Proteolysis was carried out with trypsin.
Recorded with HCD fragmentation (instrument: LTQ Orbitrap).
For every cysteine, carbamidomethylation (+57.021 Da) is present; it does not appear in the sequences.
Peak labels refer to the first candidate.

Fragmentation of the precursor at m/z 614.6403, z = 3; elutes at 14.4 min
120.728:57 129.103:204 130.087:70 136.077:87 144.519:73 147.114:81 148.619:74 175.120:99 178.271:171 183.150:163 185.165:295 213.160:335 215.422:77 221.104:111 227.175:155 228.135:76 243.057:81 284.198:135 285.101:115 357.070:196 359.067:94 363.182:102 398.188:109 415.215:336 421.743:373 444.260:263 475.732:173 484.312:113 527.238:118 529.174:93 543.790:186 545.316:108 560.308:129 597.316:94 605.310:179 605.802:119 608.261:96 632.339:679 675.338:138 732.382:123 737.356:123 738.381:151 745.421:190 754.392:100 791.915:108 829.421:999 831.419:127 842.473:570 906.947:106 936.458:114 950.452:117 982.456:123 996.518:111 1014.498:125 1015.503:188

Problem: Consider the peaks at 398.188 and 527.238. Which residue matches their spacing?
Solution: The residue matching the gap of 129.050 is glutamate (E), residue mass 129.043.

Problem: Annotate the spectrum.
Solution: 632.339 y6 | 842.473 y8 | 421.743 y8++ | 444.260 y4 | 745.421 y7 | 605.802 b10++ | 527.238 b4 | 285.101 b2 | 221.104 b2-CH4SO | 398.188 b3 | 175.120 y1

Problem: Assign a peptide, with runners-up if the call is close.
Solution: {"M(+15.99)HIEKDETPLSTPTAR": "very strong, 99%"}

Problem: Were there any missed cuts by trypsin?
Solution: 1, on the C-terminal side of K5.

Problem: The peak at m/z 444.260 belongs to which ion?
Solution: m/z 444.260 is due to y4, that is, the last 4 residues (PTAR), charge 1+.